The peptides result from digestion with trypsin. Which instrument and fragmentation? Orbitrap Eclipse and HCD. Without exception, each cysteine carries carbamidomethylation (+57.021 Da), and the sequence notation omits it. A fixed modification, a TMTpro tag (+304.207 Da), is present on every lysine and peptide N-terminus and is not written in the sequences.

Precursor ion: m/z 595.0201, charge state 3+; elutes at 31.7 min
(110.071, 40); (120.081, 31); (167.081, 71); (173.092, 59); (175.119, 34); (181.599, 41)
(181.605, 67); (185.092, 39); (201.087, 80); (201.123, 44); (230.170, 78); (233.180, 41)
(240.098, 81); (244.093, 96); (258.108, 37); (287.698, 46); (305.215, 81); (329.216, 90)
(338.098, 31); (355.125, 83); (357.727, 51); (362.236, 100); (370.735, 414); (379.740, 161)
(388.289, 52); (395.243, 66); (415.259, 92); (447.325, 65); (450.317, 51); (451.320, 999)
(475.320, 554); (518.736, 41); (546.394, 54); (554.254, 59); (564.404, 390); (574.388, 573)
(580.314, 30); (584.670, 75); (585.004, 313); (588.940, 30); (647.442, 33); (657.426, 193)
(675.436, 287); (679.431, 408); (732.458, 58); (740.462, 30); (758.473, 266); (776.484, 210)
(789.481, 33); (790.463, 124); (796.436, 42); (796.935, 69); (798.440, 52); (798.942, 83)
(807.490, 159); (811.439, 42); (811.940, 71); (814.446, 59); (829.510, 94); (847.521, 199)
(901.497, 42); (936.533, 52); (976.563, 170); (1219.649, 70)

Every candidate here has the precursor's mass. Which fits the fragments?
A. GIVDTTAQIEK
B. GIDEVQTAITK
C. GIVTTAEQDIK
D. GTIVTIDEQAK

C, GIVTTAEQDIK.

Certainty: 0.99
Peak labels: 173.09 TA internal; 201.09 AE internal; 201.12 VT internal; 240.10 EQ-H2O internal; 244.09 QD internal; 258.11 EQ internal; 305.22 intact tag; 362.24 b1; 395.24 y4-H2O++; 447.33 a2; 451.32 y1; 475.32 b2; 546.39 a3; 564.40 y2; 574.39 b3; 647.44 a4; 657.43 b4-H2O; 675.44 b4; 679.43 y3; 758.47 b5-H2O; 776.48 b5; 789.48 y4-H2O; 790.46 y4-NH3; 807.49 y4; 829.51 b6-H2O; 847.52 b6; 936.53 y5; 976.56 b7; 1219.65 b9